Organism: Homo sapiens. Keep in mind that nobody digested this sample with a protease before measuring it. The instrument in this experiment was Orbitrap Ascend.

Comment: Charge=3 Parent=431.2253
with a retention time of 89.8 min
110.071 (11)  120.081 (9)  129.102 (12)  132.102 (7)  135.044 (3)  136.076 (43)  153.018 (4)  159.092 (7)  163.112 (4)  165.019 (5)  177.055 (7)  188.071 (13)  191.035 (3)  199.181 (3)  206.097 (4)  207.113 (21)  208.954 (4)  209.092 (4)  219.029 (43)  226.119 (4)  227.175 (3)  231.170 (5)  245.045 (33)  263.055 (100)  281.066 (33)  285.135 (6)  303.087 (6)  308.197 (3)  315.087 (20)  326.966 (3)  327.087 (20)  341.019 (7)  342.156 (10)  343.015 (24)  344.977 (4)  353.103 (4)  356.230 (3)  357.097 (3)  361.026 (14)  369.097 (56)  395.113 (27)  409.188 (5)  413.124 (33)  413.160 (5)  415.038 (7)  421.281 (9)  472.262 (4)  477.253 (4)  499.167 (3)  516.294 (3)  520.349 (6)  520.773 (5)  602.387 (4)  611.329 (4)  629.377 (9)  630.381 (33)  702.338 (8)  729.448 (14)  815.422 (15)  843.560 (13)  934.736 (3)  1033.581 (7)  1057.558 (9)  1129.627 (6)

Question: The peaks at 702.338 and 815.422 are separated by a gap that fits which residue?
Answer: For a gap of 113.084, the match is leucine or isoleucine (L/I), with residue mass 113.084.

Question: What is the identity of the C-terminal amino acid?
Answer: Tryptophan (W)

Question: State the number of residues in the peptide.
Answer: 10 residues.

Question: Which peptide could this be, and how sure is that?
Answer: AYNKLNVFHW [99%]

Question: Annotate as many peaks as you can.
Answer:
342.156  y2 +HW
702.338  y5 +NVF
815.422  y6 +L
472.262  y7^2+ +K
1057.558  y8 +N
520.773  y8-NH3^2+
207.113  a2
110.071  imm. H
120.081  imm. F
136.076  imm. Y
159.092  imm. W

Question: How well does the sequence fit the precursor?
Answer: The computed m/z is 431.2243; the error is therefore +2.4 ppm.

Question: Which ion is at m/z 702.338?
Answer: The signal at m/z 702.338 corresponds to y5, namely the last 5 residues (NVFHW), charge 1+.